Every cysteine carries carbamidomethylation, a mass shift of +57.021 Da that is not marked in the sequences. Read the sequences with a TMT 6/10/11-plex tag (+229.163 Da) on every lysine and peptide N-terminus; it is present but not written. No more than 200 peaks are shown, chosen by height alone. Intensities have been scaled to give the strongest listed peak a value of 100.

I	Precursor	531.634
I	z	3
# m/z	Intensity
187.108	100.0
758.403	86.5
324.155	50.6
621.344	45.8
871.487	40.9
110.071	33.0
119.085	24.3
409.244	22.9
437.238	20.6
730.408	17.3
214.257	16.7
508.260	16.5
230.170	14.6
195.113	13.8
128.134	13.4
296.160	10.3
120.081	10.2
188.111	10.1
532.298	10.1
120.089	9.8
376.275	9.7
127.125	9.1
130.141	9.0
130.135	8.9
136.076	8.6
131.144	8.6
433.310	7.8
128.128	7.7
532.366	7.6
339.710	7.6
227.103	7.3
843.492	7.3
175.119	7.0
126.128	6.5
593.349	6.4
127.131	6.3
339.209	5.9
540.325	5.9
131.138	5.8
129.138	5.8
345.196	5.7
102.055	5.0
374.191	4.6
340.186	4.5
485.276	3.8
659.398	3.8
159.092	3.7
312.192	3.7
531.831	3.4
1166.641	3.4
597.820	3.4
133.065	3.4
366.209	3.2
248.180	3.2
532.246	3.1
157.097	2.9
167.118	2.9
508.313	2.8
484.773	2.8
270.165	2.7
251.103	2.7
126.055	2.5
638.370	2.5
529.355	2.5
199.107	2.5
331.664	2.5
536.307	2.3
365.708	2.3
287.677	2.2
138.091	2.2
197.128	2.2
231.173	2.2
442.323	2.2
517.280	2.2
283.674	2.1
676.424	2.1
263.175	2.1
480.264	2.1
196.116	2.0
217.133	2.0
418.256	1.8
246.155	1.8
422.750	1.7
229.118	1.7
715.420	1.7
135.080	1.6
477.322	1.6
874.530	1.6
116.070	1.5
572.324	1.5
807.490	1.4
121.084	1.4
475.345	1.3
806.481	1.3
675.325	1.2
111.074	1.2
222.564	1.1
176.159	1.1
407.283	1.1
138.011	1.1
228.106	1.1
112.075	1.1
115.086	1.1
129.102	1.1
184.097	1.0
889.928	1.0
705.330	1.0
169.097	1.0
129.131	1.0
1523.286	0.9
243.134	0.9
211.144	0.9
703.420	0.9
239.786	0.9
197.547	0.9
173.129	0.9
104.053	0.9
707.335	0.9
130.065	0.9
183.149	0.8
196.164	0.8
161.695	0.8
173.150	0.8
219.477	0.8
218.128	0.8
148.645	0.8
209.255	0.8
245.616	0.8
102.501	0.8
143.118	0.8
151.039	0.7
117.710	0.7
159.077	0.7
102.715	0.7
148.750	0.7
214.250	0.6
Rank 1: DYLHLPPEIVPA [99%]
Monoisotopic mass: 1591.8813 Da; Share of listed intensity explained: 68%; Bonds covered: 8 of 11; Precursor neutral mass: 1591.880 Da; Termini: one end was not made by the enzyme; Order not shown by the fragments: P7-E8, I9-V10, P11-A12
Peak labels: imm E = 102.055; imm H = 110.071; imm H 13C = 111.074; reporter = 126.128; reporter = 127.125; reporter = 127.131; reporter = 128.128; reporter = 128.134; reporter = 129.131; reporter = 129.138; reporter = 130.135; reporter = 130.141; reporter = 131.138; reporter = 131.144; imm Y = 136.076; internal-PP-CO = 167.118; y2-H2O = 169.097; internal-LP-CO = 183.149; y2 = 187.108; y2 13C = 188.111; internal-PP = 195.113; internal-PP 13C = 196.116; internal-VP = 197.128; internal-PE-CO = 199.107; internal-LP = 211.144; internal-PE = 227.103; internal-PE 13C = 228.106; cleaved tag = 230.170; cleaved tag 13C = 231.173; internal-EI = 243.134; internal-PPE = 324.155; internal-PEI = 340.186; b1 = 345.196; internal-LPPE = 437.238; a2 = 480.264; b6 2+ = 484.773; b2 = 508.260; internal-PPEIV = 536.307; a3 = 593.349; b8 2+ = 597.820; b3 = 621.344; a4 = 730.408; b4 = 758.403; a5 = 843.492; b5 = 871.487

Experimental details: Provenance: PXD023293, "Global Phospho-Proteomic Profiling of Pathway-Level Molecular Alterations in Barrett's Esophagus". Source organism: Homo sapiens. Recorded for this sample: material: esophageal biopsy; multiplexed: Barrett's esophagus, paired adjacent normal and non-Barrett's control biopsies. The proteins had been digested by trypsin. Run on Q Exactive HF-X. Fragments with a clear isotope pattern were recalculated as singly charged ions.